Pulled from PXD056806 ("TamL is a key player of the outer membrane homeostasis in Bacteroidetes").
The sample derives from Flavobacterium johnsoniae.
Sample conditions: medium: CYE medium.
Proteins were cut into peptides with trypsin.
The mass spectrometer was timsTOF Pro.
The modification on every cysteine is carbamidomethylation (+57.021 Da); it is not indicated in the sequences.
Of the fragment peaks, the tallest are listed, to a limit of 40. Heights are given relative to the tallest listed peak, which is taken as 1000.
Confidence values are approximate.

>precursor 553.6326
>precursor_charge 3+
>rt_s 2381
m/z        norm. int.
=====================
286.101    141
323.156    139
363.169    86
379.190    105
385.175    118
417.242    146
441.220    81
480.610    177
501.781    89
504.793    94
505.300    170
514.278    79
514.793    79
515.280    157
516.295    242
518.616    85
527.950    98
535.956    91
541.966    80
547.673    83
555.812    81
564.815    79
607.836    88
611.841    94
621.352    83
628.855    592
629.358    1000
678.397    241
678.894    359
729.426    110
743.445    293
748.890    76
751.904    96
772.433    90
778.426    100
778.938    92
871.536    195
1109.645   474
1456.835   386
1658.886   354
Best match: DSTVFTHKLNVGGGVK
Reliability: moderate
Alternative assignments: DSTVFTHKVNIGGGVK - very weak
Different peptides fit this precursor.
Neutral mass: 1657.876 Da
Peaks accounted for (first sequence): b3-H2O 286.10, b4-H2O 385.18, y5 417.24, y10++ 504.79, int FTHK 514.28, b9++ 515.28, y12++ 628.86, y13++ 678.40, y13++ iso1 678.89, y8 743.45, y15++ 772.43, y9 871.54, y11 1109.65, y14 1456.84, precursor 1658.89